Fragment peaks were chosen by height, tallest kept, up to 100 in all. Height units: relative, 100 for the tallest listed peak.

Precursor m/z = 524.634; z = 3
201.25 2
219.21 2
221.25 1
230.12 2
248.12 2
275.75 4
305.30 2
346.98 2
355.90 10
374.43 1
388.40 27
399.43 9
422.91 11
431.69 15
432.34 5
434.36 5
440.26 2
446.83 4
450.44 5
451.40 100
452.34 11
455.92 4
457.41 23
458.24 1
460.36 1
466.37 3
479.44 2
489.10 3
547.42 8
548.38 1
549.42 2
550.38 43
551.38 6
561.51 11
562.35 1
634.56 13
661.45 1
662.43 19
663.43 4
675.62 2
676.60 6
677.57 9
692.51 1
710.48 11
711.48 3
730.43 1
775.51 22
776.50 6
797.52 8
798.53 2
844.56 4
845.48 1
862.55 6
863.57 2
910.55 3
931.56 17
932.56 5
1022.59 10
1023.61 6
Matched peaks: [(451.40, "y1"), (550.38, "y2"), (275.75, "y2(2+)"), (710.48, "y3"), (355.90, "y3(2+)"), (797.52, "y4"), (399.43, "y4(2+)"), (910.55, "y5"), (455.92, "y5(2+)"), (547.42, "b2"), (662.43, "b3"), (775.51, "b4"), (388.40, "b4(2+)"), (862.55, "b5"), (431.69, "b5(2+)"), (1022.59, "b6"), (561.51, "b7(2+)"), (446.83, "y5-18(2+)"), (844.56, "b5-18"), (422.91, "b5-18(2+)"), (634.56, "a3"), (452.34, "y1 13C"), (548.38, "b2 13C"), (551.38, "y2 13C"), (663.43, "b3 13C"), (711.48, "y3 13C"), (776.50, "b4 13C"), (798.53, "y4 13C"), (845.48, "b5-18 13C"), (863.57, "b5 13C"), (1023.61, "b6 13C")]
Proposed peptide: (+304.21)-EIDISC(+57.02)VK(+304.21) (99%)
Modifications: an iTRAQ 8-plex tag on the N-terminus, carbamidomethylation on C6 and an iTRAQ 8-plex tag on K8 | Bond coverage: 6 of 7 | Order not fixed by the main ion series: E1-I2

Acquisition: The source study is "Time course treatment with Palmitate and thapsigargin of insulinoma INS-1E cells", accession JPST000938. Sample from Rattus rattus. The sample: material: INS-1E insulinoma cells; strain: INS-1E. Enzyme used for proteolysis: trypsin. Measured on LTQ Orbitrap Velos (CID). Low-resolution MS/MS; allow 0.5 m/z on fragment masses.